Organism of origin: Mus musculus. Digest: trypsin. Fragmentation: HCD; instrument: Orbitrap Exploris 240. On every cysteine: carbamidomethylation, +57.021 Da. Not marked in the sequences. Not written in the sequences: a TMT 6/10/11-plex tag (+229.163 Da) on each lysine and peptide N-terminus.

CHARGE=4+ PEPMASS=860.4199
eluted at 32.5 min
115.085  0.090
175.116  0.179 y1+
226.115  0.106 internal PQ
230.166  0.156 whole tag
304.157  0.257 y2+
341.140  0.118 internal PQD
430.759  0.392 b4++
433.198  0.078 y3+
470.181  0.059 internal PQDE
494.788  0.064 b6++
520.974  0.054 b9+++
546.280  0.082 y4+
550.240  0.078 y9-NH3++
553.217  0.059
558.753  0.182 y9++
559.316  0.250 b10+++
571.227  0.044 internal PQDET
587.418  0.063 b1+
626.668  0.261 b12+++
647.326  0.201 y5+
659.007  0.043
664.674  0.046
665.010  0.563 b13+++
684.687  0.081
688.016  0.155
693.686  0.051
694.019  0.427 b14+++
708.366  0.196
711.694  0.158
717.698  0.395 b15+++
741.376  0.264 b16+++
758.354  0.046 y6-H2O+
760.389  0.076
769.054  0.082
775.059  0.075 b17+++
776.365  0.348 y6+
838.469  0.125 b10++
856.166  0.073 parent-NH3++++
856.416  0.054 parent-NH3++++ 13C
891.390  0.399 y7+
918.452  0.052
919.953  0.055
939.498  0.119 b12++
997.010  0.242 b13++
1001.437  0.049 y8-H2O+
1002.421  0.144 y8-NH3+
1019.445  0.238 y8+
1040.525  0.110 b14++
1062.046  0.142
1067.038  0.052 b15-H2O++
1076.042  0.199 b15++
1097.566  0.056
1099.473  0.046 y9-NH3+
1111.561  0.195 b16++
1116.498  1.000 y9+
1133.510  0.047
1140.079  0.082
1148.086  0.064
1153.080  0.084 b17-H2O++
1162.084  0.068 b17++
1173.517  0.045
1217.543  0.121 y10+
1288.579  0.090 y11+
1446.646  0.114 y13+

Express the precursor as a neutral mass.
The m/z less the proton mass (1.00728), all multiplied by 4, is 3437.650 Da.

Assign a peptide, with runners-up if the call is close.
KSADAGSQKDSDDSAATPQDETIEER
Assignment confidence: 0.99

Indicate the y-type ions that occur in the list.
y1, y2, y3, y4, y5, y6, y7, y8, y9, y10, y11 and y13.

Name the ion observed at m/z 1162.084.
The signal at m/z 1162.084 corresponds to b17++, namely the first 17 residues (KSADAGSQKDSDDSAAT), charge 2+.

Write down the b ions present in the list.
b1, b4, b6, b9, b10, b12, b13, b14, b15, b16 and b17.

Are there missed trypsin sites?
Missed sites: 2, after K1 and K9.